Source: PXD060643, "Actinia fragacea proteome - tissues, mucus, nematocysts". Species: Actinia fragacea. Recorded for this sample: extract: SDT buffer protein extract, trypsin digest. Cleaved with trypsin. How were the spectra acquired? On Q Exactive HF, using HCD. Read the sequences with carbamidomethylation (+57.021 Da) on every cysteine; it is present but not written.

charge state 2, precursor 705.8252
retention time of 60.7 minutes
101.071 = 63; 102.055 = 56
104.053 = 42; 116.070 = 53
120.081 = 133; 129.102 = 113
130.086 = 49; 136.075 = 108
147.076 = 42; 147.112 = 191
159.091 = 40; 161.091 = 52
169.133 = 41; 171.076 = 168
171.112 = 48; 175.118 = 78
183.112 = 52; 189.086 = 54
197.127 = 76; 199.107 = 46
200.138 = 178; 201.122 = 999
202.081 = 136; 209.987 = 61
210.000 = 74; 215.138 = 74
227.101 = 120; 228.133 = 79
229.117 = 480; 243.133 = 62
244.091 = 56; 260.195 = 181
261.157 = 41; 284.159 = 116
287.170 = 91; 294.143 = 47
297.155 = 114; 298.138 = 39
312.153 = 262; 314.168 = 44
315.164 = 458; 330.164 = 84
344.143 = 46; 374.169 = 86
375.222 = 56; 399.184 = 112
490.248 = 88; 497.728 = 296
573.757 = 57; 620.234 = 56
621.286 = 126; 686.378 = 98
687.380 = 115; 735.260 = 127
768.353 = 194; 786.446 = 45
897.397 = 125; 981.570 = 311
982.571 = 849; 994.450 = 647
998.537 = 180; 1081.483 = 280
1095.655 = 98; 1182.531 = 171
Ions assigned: 147.11 (y_1 +K); 260.20 (y_2 +L); 375.22 (y_3 +D); 490.25 (y_4 +D); 621.29 (y_5 +M); 768.35 (y_6 +F); 897.40 (y_7 +E); 994.45 (y_8 +P); 497.73 (y_8²⁺); 1081.48 (y_9 +S); 1182.53 (y_10 +T); 229.12 (b_2 +DL); 330.16 (b_3 +T); 129.10 (y_1-H2O); 130.09 (y_1-NH3); 312.15 (b_3-H2O); 399.18 (b_4-H2O); 201.12 (a_2); 161.09 (int. TS-CO); 171.08 (int. TS-H2O); 189.09 (int. TS); 197.13 (int. LT-H2O); 199.11 (int. PE-CO); 215.14 (int. LT); 227.10 (int. PE); 344.14 (int. DDL); 374.17 (int. PEF); 620.23 (int. PEFMD); 735.26 (int. PEFMDD); 102.06 (imm(E)); 104.05 (imm(M)); 120.08 (imm(F))
Top candidate: DLTSPEFMDDLK, 99%
PTMs: none | Precursor error: -1.8 ppm | Explained intensity: 59% | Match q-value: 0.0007 | Precursor neutral mass: 1409.636 Da